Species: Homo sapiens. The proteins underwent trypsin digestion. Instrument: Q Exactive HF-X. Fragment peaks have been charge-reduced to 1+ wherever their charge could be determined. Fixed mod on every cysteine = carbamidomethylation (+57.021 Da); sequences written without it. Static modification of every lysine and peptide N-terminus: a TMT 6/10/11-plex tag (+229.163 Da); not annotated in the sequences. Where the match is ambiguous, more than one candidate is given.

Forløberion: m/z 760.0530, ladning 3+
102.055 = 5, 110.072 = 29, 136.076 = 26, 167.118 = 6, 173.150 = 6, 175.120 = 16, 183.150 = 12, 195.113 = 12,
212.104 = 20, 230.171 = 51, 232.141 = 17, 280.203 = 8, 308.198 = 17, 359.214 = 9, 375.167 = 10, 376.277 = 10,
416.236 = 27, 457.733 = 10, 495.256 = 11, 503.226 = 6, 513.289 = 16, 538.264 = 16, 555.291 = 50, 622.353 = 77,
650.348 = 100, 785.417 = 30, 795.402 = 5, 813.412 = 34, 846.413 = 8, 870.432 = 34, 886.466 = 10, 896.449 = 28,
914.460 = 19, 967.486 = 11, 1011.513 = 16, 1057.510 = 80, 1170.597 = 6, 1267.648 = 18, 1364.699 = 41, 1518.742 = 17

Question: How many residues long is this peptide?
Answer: Residue count: 18.

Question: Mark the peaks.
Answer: y1 = 175.120 | y2 = 232.141 | y5 = 555.291 | y7 = 846.413 | y9 = 1057.510 | y10 = 1170.597 | y11 = 1267.648 | y12 = 1364.699 | b1 = 359.214 | b2 = 416.236 | b3 = 513.289 | b4 = 650.348 | b5 = 813.412 | b6 = 914.460 | b6 2+ = 457.733 | b7 = 1011.513 | y5-NH3 = 538.264 | b5-H2O = 795.402 | b6-H2O = 896.449 | a4 = 622.353 | a5 = 785.417 | a6 = 886.466 | internal-PP-CO = 167.118 | internal-PP = 195.113 | internal-PN = 212.104 | internal-PPI = 308.198 | internal-PNY = 375.167 | internal-PNYQ = 503.226 | immonium E = 102.055 | immonium H = 110.072 | immonium Y = 136.076 | intact tag = 230.171

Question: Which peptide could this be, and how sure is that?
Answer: EGPHYTPPIPNYQPPEGR
Match probability: 0.99
Lower-ranked matches: none

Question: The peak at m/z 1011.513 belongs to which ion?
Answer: The peak at m/z 1011.513 is the ion b7, which here means the first 7 residues (EGPHYTP), charge 1+.

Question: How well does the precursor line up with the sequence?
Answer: That is an error of -0.4 ppm, since the calculated m/z is 760.0533.